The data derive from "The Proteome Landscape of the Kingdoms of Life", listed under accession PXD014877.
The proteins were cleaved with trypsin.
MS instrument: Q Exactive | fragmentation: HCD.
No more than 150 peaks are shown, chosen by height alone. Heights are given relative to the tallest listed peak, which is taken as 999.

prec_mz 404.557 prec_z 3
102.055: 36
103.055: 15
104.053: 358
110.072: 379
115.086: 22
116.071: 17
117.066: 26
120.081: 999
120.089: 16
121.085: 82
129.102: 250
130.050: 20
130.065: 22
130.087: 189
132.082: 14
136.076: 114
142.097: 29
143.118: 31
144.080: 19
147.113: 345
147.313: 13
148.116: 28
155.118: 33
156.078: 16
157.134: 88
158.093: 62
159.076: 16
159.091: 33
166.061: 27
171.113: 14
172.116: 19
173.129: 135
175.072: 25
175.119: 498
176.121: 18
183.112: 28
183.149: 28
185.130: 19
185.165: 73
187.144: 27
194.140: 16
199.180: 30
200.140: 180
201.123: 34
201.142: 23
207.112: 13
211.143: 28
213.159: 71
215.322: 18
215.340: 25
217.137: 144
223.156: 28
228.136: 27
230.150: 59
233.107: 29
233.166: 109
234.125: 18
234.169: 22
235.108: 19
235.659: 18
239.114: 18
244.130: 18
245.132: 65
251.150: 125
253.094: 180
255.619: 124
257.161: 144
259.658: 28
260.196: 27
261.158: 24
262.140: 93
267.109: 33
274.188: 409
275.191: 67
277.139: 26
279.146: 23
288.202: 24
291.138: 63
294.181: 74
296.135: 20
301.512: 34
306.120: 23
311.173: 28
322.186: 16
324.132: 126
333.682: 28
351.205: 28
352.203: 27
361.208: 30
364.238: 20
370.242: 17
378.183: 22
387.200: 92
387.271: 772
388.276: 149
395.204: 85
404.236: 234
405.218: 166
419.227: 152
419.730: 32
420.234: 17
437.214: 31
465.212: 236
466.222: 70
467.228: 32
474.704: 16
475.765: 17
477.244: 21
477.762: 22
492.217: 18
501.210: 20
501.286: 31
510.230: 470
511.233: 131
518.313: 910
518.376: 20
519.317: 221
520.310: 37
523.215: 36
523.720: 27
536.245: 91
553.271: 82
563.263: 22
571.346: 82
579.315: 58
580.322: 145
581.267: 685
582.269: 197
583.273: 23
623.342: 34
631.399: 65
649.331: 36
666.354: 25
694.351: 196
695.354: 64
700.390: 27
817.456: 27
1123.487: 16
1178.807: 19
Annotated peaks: 175.119 -> y1 +R; 274.188 -> y2 +V; 387.271 -> y3 +I; 194.140 -> y3^2+; 518.313 -> y4 +M; 259.658 -> y4^2+; 631.399 -> y5 +I; 817.456 -> y7 +DA; 201.123 -> b2 +SL; 395.204 -> b3 +H[Carbamidomethyl]; 510.230 -> b4 +D; 255.619 -> b4^2+; 581.267 -> b5 +A; 291.138 -> b5^2+; 694.351 -> b6 +I; 158.093 -> y1-NH3; 257.161 -> y2-NH3; 370.242 -> y3-NH3; 501.286 -> y4-NH3; 183.112 -> b2-H2O; 492.217 -> b4-H2O; 563.263 -> b5-H2O; 173.129 -> a2; 553.271 -> a5; 666.354 -> a6; 157.134 -> internal-AI-CO; 185.130 -> internal-AI; 185.165 -> internal-IV-CO; 213.159 -> internal-IV; 217.137 -> internal-IM-CO; 245.132 -> internal-IM; 104.053 -> M immonium; 110.072 -> H immonium; 176.121 -> y1 iso1; 275.191 -> y2 iso1; 388.276 -> y3 iso1; 511.233 -> b4 iso1; 519.317 -> y4 iso1; 582.269 -> b5 iso1; 583.273 -> b5 iso2; 695.354 -> b6 iso1
Plausible peptides: {"SLH[Carbamidomethyl]DAIMIVR": "tentative, 45%", "[Carbamidomethyl]-SLHDAIMIVR": "speculative, 30%"}
These differ only in where the modification sits.
Observed mass: 1210.649 Da